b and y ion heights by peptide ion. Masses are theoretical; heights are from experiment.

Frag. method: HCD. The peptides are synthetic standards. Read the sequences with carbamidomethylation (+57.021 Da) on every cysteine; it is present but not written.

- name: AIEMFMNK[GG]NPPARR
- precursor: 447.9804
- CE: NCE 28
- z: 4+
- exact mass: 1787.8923
175.119; 3% y1+
185.128; 18% b2+
250.159; 2% y4++
298.685; 17% y5++
314.171; 3% b3+
355.706; 12% y6++
356.200; 5% y8+++
399.880; 7% y9+++
448.903; 23% y10+++
476.775; 17% y7++
492.583; 7% y11+++
499.310; 1% y4+
533.797; 61% y8++
535.598; 2% y12+++
596.363; 2% y5+
599.317; 73% y9++
672.851; 100% y10++
738.372; 23% y11++
802.893; 9% y12++
END

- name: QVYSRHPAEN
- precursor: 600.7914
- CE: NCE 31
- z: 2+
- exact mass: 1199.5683
133.061; 16% y1+
228.134; 38% b2+
262.103; 19% y2+
430.193; 84% y4+
534.765; 44% b9++
634.331; 19% b5+
771.390; 66% b6+
810.385; 31% y7+
973.449; 100% y8+
END

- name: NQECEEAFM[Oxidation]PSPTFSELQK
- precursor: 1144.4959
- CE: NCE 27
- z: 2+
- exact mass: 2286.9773
147.113; 2% y1+
243.109; 10% b2+
275.171; 4% y2+
372.151; 10% b3+
388.255; 5% y3+
517.298; 4% y4+
532.182; 6% b4+
604.330; 11% y5+
661.225; 6% b5+
751.398; 5% y6+
790.267; 8% b6+
852.446; 1% y7+
861.304; 8% b7+
949.499; 24% y8+
1008.373; 12% b8+
1036.531; 5% y9+
1133.584; 100% y10+
1155.408; 17% b9+
1280.619; 29% y11+
1427.688; 21% y12+
1498.725; 15% y13+
1627.767; 7% y14+
1756.810; 2% y15+
1916.840; 4% y16+
END

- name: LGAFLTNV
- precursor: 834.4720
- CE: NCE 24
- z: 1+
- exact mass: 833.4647
232.129; 13% y2+
242.150; 9% b3+
333.177; 23% y3+
389.218; 80% b4+
446.261; 39% y4+
502.302; 100% b5+
593.329; 24% y5+
603.350; 62% b6+
664.366; 9% y6+
717.393; 43% b7+
721.388; 4% y7+
END

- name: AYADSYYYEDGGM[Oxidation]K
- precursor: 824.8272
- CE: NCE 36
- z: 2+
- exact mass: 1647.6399
147.113; 6% y1+
235.108; 100% b2+
294.148; 10% y2+
306.145; 12% b3+
351.170; 8% y3+
408.191; 37% y4+
421.172; 7% b4+
508.204; 5% b5+
523.218; 24% y5+
652.261; 20% y6+
815.324; 29% y7+
978.387; 19% y8+
1141.451; 5% y9+
1228.483; 5% y10+
1343.510; 4% y11+
1414.547; 3% y12+
END

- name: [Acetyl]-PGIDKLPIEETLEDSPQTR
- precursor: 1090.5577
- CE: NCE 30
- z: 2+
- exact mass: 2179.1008
175.119; 3% y1+
197.092; 15% b2+
276.167; 1% y2+
310.176; 47% b3+
425.203; 18% b4+
501.278; 8% y4+
553.298; 8% b5+
588.310; 39% y5+
666.382; 77% b6+
703.337; 6% y6+
757.870; 3% y13++
763.435; 3% b7+
814.412; 2% y14++
832.380; 7% y7+
876.519; 3% b8+
878.460; 11% y15++
935.973; 3% y16++
945.464; 4% y8+
1046.511; 7% y9+
1175.554; 7% y10+
1304.596; 7% y11+
1417.681; 3% y12+
1514.733; 100% y13+
1592.805; 4% b14+
1627.817; 9% y14+
1870.939; 1% y16+
END

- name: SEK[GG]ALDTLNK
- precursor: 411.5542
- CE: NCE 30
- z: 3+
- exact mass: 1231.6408
147.113; 25% y1+
217.082; 56% b2+
230.114; 9% b3++
238.147; 4% y4++
261.156; 75% y2+
322.174; 2% b5++
352.203; 2% y6++
374.240; 36% y3+
459.220; 21% b3+
475.287; 50% y4+
508.790; 4% y8++
530.257; 33% b4+
590.314; 100% y5+
643.341; 7% b5+
703.398; 26% y6+
758.368; 2% b6+
774.436; 16% y7+
END